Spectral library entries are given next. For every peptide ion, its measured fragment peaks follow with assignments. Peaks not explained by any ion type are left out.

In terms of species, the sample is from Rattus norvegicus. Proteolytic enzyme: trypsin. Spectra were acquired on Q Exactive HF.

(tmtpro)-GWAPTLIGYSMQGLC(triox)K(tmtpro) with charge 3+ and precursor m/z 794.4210
136.076 / 181 immonium Y
171.113 / 28 internal-IG
290.114 / 28 internal-GYS-H2O
305.214 / 86 cleaved tag
308.124 / 49 internal-GYS
362.236 / 37 b1+
451.320 / 1000 y1+
548.315 / 133 b2+
584.303 / 72 y2-H2O+
591.357 / 33 a3+
602.313 / 324 y2+
619.352 / 599 b3+
716.403 / 50 b4+
772.419 / 120 y4+
789.454 / 36 a5+
799.442 / 353 b5-H2O+
817.452 / 480 b5+
883.455 / 70 y5-NH3+
902.542 / 91 a6+
912.526 / 272 b6-H2O+
930.536 / 458 b6+
1043.621 / 184 b7+
1100.641 / 203 b8+
1263.707 / 29 b9+
P(correct): 0.90

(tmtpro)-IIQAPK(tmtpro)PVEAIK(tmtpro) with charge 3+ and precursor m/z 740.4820
305.214 / 432 cleaved tag
390.303 / 265 a1+
418.298 / 763 b1+
451.320 / 733 y1+
531.383 / 339 b2+
564.404 / 210 y2+
635.441 / 249 y3+
659.441 / 529 b3+
730.479 / 644 b4+
764.484 / 251 y4+
960.605 / 1000 y6+
1231.839 / 167 a6+
1259.833 / 749 b6+
1489.959 / 942 y8+
1560.997 / 328 y9+
1584.997 / 299 b9+
1656.034 / 236 b10+
1769.117 / 160 b11+
1802.139 / 281 y11+
P(correct): 0.99